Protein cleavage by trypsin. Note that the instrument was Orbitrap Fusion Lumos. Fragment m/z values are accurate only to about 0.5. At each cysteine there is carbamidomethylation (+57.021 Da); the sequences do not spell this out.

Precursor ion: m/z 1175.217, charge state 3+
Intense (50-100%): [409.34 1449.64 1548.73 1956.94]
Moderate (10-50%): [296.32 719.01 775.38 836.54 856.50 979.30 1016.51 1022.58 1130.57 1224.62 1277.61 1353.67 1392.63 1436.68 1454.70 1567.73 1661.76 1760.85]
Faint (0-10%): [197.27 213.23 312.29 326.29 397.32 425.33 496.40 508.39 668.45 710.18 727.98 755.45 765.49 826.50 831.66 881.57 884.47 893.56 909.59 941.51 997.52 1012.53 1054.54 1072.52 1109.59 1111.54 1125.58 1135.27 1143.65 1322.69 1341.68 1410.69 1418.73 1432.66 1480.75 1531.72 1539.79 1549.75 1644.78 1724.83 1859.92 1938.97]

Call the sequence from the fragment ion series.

The precursor, m/z 1175.217 with charge state 3+, has neutral mass 3522.629 Da.

y series, reading in from the C-terminus, initial value water plus a proton (19.018):
y2 312.29: +293.27 = a gap, perhaps H + R
y3 409.34: +97.05 = P
y(n) 668.45: +259.11 = a gap, perhaps C(+57.02) + V, or K/Q + M
y(n) 755.45: +87.00 = S
y(n) 856.50: +101.05 = T
y(n) 1016.51: +160.01 = C(+57.02)
y(n) 1130.57: +114.06 = N
y(n) 1277.61: +147.04 = F
y(n) 1392.63: +115.02 = D
y(n) 1449.64: +57.01 = G
y(n) 1548.73: +99.09 = V
y(n) 1661.76: +113.03 = L/I
y(n) 1760.85: +99.09 = V
y(n) 1859.92: +99.07 = V
y(n) 1956.94: +97.02 = P
What is left from the last y ion to MH+: 1566.70 = residues left unassigned

b series, read from the N-terminus, beginning at a proton (1.007):
b(n) 326.29: +325.28 = residues left unassigned
b(n) 425.33: +99.04 = V
b(n) 496.40: +71.07 = A
b(n) 765.49: +269.09 = a gap, perhaps L/I + R
b(n) 836.54: +71.05 = A
b(n) 893.56: +57.02 = G
b(n) 1022.58: +129.02 = E
b(n) 1109.59: +87.01 = S
b(n) 1224.62: +115.03 = D
b(n) 1353.67: +129.05 = E
b(n) 1454.70: +101.03 = T
b(n) 1567.73: +113.03 = L/I

Sequence with mass gaps: {325.28}VA{269.09}AGESDETLPVVLVGDFNCTS{259.11}P{293.27}. L is written for L/I.

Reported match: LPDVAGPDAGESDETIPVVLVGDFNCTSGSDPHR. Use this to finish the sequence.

LPD weighs 325.164, for the gap of 325.28.
GPD weighs 269.101, for the gap of 269.09.
GSD weighs 259.080, for the gap of 259.11.
HR weighs 293.160, for the gap of 293.27.
Total: 3522.621 Da calculated, 3522.629 Da from the precursor.

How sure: secure, 99%
Annotated peaks: 213.23 (b4(2+)), 312.29 (y2), 326.29 (b3), 397.32 (a4), 409.34 (y3), 425.33 (b4), 496.40 (b5), 668.45 (y6), 727.98 (b15(2+)), 755.45 (y7), 765.49 (b8), 831.66 (y15(2+)), 836.54 (b9), 856.50 (y8), 893.56 (b10), 979.30 (y18(2+)), 1016.51 (y9), 1022.58 (b11), 1109.59 (b12), 1130.57 (y10), 1224.62 (b13), 1277.61 (y11), 1353.67 (b14), 1392.63 (y12), 1432.66 (y13-17), 1436.68 (b15-18), 1449.64 (y13), 1454.70 (b15), 1531.72 (y14-17), 1539.79 (a16), 1548.73 (y14), 1567.73 (b16), 1644.78 (y15-17), 1661.76 (y15), 1760.85 (y16), 1859.92 (y17), 1938.97 (y18-18), 1956.94 (y18)